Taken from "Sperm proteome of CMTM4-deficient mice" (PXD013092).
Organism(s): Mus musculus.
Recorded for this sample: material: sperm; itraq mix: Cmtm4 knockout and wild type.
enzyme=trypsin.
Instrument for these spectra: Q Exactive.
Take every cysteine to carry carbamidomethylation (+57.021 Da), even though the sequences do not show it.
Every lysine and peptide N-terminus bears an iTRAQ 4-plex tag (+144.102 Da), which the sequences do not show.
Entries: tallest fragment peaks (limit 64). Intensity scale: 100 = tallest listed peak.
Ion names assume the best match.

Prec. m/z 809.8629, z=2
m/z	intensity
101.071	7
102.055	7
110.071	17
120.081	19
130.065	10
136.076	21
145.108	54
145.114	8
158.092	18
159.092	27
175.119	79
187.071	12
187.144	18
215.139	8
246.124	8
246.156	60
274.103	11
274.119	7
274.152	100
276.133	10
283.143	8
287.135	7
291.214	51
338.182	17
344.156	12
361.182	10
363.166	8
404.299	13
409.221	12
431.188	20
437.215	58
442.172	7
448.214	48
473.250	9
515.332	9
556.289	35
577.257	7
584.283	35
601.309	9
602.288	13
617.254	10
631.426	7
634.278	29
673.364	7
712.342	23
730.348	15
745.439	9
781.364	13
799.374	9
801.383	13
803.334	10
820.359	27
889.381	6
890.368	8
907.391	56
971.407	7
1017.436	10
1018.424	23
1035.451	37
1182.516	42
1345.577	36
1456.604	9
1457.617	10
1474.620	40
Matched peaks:
mz,ion
175.119,y(1) +R
361.182,y(3) +GE
448.214,y(4) +S
577.257,y(5) +E
634.278,y(6) +G
820.359,y(7) +W
907.391,y(8) +S
1035.451,y(9) +Q
1182.516,y(10) +F
1345.577,y(11) +Y
274.152,b(1) +E
437.215,b(2) +Y
584.283,b(3) +F
712.342,b(4) +Q
799.374,b(5) +S
158.092,y(1)-NH3
287.135,y(2)-NH3
344.156,y(3)-NH3
431.188,y(4)-NH3
617.254,y(6)-NH3
803.334,y(7)-NH3
889.381,y(8)-H2O
890.368,y(8)-NH3
1017.436,y(9)-H2O
1018.424,y(9)-NH3
781.364,b(5)-H2O
246.156,a(1)
409.221,a(2)
556.289,a(3)
187.071,GE internal
246.124,SW-CO internal
274.103,GES internal
274.119,SW internal
276.133,FQ internal
363.166,FQS internal
101.071,imm Q
102.055,imm E
120.081,imm F
136.076,imm Y
159.092,imm W
145.108,whole tag
Proposed peptide: EYFQSWGESGER
Reliability: 0.99
Modified residues: only the fixed ones
Elemental formula: C69[13C]3H99N18[15N]O24
Monoisotopic mass: 1617.7181 Da
Explained intensity: 77%
Cleavages seen: 10 of 11
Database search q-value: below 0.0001
Protein: Lanosterol 14-alpha demethylase (Cyp51a1, Q8K0C4)
Protein positions: 181-192
Species: Mus musculus